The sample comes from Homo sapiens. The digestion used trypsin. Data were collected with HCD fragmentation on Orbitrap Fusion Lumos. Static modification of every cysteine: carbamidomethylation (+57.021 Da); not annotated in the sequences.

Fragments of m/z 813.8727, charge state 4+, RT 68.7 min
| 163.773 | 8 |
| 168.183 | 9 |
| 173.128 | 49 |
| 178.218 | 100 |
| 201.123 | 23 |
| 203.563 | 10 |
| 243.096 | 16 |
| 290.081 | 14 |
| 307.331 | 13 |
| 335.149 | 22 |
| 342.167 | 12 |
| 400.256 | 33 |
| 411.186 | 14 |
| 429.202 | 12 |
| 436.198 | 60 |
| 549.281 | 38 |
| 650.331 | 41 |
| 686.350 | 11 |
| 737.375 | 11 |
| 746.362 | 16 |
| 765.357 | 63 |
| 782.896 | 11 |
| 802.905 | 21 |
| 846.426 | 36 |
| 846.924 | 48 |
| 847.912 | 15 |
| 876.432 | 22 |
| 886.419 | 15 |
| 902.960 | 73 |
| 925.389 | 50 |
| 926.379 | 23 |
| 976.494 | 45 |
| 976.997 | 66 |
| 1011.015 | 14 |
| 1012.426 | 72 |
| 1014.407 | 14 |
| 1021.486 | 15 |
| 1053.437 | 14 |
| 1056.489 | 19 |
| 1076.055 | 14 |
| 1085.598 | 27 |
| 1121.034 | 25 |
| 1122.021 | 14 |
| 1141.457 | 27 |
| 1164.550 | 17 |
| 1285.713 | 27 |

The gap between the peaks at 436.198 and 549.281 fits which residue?
Gap of 113.083 observed, consistent with residue mass 113.084 for leucine or isoleucine (L/I).

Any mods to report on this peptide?
Yes, a diglycine remnant of ubiquitin on K8.

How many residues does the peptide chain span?
Number of residues: 25.

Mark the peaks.
y2 +CR: 335.149
y3 +T: 436.198
y4 +L: 549.281
y5 +T: 650.331
y6 +D: 765.357
y7 +C: 925.389
y8 +S: 1012.426
y9 +E: 1141.457
b2 +TV: 201.123
b13(2+): 846.426
b14(2+) +L: 902.960
b15(2+) +F: 976.494
b17(2+) +CE: 1121.034
b18(2+) +S: 1164.550
a2: 173.128
int CE: 290.081
b13(2+) isotope: 846.924
b15(2+) isotope: 976.997

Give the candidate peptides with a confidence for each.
{"TVYCNVHK(gg)HEPLVLFCESCDTLTCR": "very strong"}

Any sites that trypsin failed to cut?
No site was missed.

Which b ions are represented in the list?
b2, b13, b14, b15, b17 and b18.